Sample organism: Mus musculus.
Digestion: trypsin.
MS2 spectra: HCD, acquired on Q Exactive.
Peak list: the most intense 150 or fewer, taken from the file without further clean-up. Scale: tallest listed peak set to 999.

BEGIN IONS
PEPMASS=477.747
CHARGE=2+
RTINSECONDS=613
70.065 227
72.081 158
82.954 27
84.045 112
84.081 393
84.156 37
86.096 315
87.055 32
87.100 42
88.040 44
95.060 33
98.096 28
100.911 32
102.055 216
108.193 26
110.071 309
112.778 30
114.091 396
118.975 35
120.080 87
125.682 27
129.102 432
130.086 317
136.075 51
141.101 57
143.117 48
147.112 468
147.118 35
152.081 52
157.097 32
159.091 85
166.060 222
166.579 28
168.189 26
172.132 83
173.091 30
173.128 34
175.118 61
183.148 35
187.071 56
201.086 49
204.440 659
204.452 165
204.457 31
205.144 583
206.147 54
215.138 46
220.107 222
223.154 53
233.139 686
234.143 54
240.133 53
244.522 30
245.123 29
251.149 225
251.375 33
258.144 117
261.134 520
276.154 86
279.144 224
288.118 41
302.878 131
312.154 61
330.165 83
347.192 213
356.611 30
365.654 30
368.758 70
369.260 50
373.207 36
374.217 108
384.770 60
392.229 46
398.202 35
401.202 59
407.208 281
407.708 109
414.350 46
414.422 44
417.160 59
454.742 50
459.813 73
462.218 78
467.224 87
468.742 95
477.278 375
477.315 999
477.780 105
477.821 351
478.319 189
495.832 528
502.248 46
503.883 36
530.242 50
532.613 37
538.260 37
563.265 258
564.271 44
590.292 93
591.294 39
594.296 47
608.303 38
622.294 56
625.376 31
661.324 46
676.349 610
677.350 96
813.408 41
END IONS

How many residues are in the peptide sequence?
8 residues.

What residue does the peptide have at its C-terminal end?
Lysine (K).

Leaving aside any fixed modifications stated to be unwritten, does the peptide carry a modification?
Yes, as follows: acetylation on the N-terminus.

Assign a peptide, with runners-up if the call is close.
[+42.0106]-VHLTDAEK, 99%

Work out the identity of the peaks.
72.081 imm. V, 84.045 imm. E-H2O, 84.081 imm. K-NH3, 86.096 imm. L/I, 87.100 imm. L/I iso1, 88.040 imm. D, 102.055 imm. E, 110.071 imm. H, 114.091 a1, 129.102 y1-H2O, 130.086 y1-NH3, 147.112 y1, 173.091 int AE-CO, 187.071 int DA, 201.086 int AE, 215.138 int LT, 251.149 a2, 258.144 y2-H2O, 261.134 b2-H2O, 276.154 y2, 279.144 b2, 288.118 int TDA, 330.165 y3-NH3, 347.192 y3, 374.217 b3-H2O, 392.229 b3, 398.202 y7-H2O(2+), 401.202 int LTDA, 407.208 y7(2+), 407.708 y7(2+) iso1, 417.160 int TDAE, 462.218 y4, 467.224 int HLTD, 468.742 prec-H2O(2+), 563.265 y5, 564.271 y5 iso1, 590.292 b5-H2O, 591.294 b5-H2O iso1, 608.303 b5, 661.324 b6-H2O, 676.349 y6, 677.350 y6 iso1, 813.408 y7

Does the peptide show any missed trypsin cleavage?
None.